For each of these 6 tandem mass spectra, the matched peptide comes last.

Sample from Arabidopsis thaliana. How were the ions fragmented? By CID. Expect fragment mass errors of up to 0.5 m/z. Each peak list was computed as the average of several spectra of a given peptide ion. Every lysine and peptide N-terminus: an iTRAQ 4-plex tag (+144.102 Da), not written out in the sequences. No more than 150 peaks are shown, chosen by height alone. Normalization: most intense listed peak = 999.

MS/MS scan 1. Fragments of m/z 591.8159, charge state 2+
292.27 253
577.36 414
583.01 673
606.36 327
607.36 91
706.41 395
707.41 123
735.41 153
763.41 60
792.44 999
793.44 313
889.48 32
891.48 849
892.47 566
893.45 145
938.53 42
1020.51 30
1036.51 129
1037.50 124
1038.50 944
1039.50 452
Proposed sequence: FVGEEGEK, high
Identified fragments: y(6) = 792.44 | y(7) = 891.48 | precursor-H2O²⁺ = 583.01 | b(4) = 577.36 | b(5) = 706.41 | y(4) = 606.36 | y(6) 13C = 793.44 | b(1) = 292.27 | y(5) = 735.41 | b(5) 13C = 707.41 | y(4) 13C = 607.36 | b(6) = 763.41

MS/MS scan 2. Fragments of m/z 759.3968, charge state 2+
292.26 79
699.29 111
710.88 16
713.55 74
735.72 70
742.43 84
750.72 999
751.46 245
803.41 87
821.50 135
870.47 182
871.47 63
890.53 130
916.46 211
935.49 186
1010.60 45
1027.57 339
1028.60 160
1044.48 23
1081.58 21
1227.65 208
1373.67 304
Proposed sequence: M[+15.9949]QADNTLPLAQR, fairly high
Identified fragments: precursor-H2O²⁺ = 750.72 | y(9) = 1027.57 | b(7)-H2O = 916.46 | y(9) 13C = 1028.60 | b(6) = 821.50 | b(6)-H2O = 803.41 | b(1) = 292.26 | y(9)-NH3 = 1010.60 | y(10)-NH3 = 1081.58

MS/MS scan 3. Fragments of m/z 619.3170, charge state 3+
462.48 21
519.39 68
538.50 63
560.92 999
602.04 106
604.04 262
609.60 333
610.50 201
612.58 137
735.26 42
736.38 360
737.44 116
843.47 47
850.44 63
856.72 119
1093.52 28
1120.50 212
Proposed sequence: RLQDWYNPGSM[+15.9949]GK, fairly high
Identified fragments: b(7)²⁺ = 560.92 | y(6) = 736.38 | b(8)²⁺ = 609.60 | b(7) = 1120.50 | y(6) 13C = 737.44 | y(7) = 850.44 | b(5) = 843.47

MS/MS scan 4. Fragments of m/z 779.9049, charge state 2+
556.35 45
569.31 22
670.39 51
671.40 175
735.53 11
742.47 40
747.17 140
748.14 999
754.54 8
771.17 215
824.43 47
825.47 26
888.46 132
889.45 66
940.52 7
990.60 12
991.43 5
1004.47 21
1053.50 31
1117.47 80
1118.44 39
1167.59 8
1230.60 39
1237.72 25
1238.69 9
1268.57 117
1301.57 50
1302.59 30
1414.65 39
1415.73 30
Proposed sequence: LALNDAM[+15.9949]TYDK, high
Identified fragments: precursor-H2O²⁺ = 771.17 | b(5) = 671.40 | y(6) = 888.46 | b(10) = 1268.57 | y(8) = 1117.47 | b(7) = 889.45 | y(4) = 670.39 | y(10) = 1301.57 | b(4) = 556.35 | b(6) = 742.47 | y(9) = 1230.60 | y(8) 13C = 1118.44 | y(10) 13C = 1302.59 | y(3) = 569.31 | b(8) = 990.60 | b(8) 13C = 991.43

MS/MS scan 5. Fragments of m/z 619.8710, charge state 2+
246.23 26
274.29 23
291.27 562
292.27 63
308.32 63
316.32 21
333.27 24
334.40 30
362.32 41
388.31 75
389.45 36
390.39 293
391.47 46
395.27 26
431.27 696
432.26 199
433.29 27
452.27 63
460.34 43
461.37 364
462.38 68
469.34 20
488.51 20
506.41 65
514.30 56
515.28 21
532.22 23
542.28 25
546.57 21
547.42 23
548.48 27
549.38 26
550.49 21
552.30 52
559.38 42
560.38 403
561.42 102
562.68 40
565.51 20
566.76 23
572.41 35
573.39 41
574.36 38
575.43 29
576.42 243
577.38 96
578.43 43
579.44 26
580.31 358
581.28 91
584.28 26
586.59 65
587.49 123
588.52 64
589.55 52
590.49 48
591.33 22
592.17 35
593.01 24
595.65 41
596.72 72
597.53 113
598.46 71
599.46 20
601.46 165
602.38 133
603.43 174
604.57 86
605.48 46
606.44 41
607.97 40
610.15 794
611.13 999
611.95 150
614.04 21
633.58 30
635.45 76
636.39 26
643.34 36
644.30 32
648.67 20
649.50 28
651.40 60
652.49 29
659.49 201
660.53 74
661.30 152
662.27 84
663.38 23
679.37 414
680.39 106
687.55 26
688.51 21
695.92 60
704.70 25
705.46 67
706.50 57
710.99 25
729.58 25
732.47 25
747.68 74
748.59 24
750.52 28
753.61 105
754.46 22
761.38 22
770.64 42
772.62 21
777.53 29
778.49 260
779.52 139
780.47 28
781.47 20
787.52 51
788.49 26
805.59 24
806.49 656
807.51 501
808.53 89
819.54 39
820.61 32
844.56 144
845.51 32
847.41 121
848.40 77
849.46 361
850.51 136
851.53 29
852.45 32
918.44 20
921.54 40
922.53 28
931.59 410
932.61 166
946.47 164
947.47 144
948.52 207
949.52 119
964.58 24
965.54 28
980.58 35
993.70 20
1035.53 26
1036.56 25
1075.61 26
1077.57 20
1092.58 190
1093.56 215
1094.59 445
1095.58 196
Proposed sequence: YSGQVVAVK, high
Identified fragments: precursor-H2O²⁺ = 611.13 | y(1) = 291.27 | b(5) = 679.37 | y(8) = 931.59 | y(4) = 560.38 | y(3) = 461.37 | b(7) = 849.46 | b(4) = 580.31 | y(2) = 390.39 | b(6) = 778.49 | b(8) = 948.52 | y(5) = 659.49 | y(8) 13C = 932.61 | b(5)-H2O = 661.30 | y(7) = 844.56 | b(6) 13C = 779.52 | b(7) 13C = 850.51 | b(8) 13C = 949.52 | b(5) 13C = 680.39 | y(4) 13C = 561.42 | b(4) 13C = 581.28 | b(5)-H2O 13C = 662.27 | y(5) 13C = 660.53 | y(3) 13C = 462.38 | b(3) = 452.27 | y(6) = 787.52 | y(2) 13C = 391.47 | y(7) 13C = 845.51 | b(2) = 395.27 | y(6) 13C = 788.49 | b(6)-NH3 = 761.38

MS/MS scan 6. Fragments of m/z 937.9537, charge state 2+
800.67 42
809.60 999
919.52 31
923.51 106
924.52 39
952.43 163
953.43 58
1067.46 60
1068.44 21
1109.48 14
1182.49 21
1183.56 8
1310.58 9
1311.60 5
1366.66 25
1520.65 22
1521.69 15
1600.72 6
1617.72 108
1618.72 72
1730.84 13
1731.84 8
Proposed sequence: LPPLQDDGPSSDNYGR, fairly high
Identified fragments: y(15)²⁺ = 809.60 | y(9) = 952.43 | y(15) = 1617.72 | b(7) = 923.51 | y(15) 13C = 1618.72 | y(10) = 1067.46 | y(9) 13C = 953.43 | b(7) 13C = 924.52 | b(12) = 1366.66 | y(14) = 1520.65 | y(10) 13C = 1068.44 | y(11) = 1182.49 | y(14) 13C = 1521.69 | y(12) = 1310.58 | y(11) 13C = 1183.56 | y(15)-NH3 = 1600.72 | y(12) 13C = 1311.60